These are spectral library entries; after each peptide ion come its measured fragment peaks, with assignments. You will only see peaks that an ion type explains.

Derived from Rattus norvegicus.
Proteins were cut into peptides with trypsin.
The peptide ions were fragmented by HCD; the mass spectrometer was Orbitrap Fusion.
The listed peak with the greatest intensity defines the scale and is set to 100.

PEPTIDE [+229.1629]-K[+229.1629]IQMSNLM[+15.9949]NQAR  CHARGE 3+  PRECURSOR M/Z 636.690
158.092	9	y1-NH3
175.119	27	y1
230.170	40	tag ion
246.156	5	y2
294.217	23	b1^2
350.760	19	b2^2
374.215	4	y3
414.789	53	b3^2
471.231	7	y4-NH3
480.309	22	b4^2
488.257	12	y4
514.820	5	b5-H2O^2
523.825	28	b5^2
571.294	16	y5-CH4SO
571.841	8	b6-H2O^2
572.333	4	b6-NH3^2
580.847	92	b6^2
587.428	11	b1
615.357	100	precursor-CH4SO^3
684.378	10	y6-CH4SO
798.421	8	y7-CH4SO
828.572	6	b3
885.453	19	y8-CH4SO
1016.493	18	y9-CH4SO
1144.550	17	y10-CH4SO
1257.635	16	y11-CH4SO
Posterior probability: 0.99

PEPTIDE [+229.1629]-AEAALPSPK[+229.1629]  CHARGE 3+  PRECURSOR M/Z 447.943
157.097	20	int. PS-CO
167.081	5	int. PS-H2O
185.092	9	int. PS
230.170	57	tag ion
237.168	23	y2^2
273.212	7	a1
301.207	16	b1
376.276	56	y1
402.255	8	a2
430.250	48	b2
473.293	17	a3
473.329	87	y2
501.287	96	b3
542.351	3	y3-H2O
544.330	27	a4
560.361	16	y3
572.324	100	b4
657.413	21	y4
685.408	17	b5
Posterior probability: 0.99

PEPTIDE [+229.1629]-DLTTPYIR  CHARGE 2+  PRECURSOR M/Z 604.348
136.076	11	Imm-Y
158.092	15	y1-NH3
175.119	77	y1
230.170	100	tag ion
271.176	23	y2-NH3
288.203	8	y2
345.197	64	b1
374.208	13	int. PYI
430.287	14	a2
458.281	27	b2
531.293	41	y4-NH3
541.319	21	b3-H2O
548.319	31	y4
559.329	48	b3
632.382	17	a4
642.365	48	b4-H2O
649.367	9	y5
660.377	97	b4
750.414	17	y6
863.498	80	y7
892.497	29	a6
920.492	37	b6
Posterior probability: 0.99

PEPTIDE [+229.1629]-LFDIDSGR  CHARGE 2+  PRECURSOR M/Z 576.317
120.081	5	Imm-F
145.061	2	int. SG
158.092	22	y1-NH3
175.119	26	y1
201.123	4	int. DI-CO
215.114	8	y2-NH3
229.118	3	int. DI
230.170	53	tag ion
232.140	5	y2
263.103	6	int. FD
301.162	4	y3-H2O
302.146	11	y3-NH3
315.259	16	a1
319.172	100	y3
343.255	21	b1
344.145	2	int. DID
376.187	4	int. FDI
417.173	6	y4-NH3
434.199	6	y4
462.328	4	a2
490.323	10	b2
491.214	3	int. FDID
530.257	2	y5-NH3
547.283	39	y5
567.311	2	precursor-H2O^2
605.350	72	b3
645.283	2	y6-NH3
662.310	6	y6
690.439	2	a4
718.434	9	b4
809.378	13	y7
833.460	34	b5
892.497	2	a6
920.492	4	b6
Posterior probability: 0.99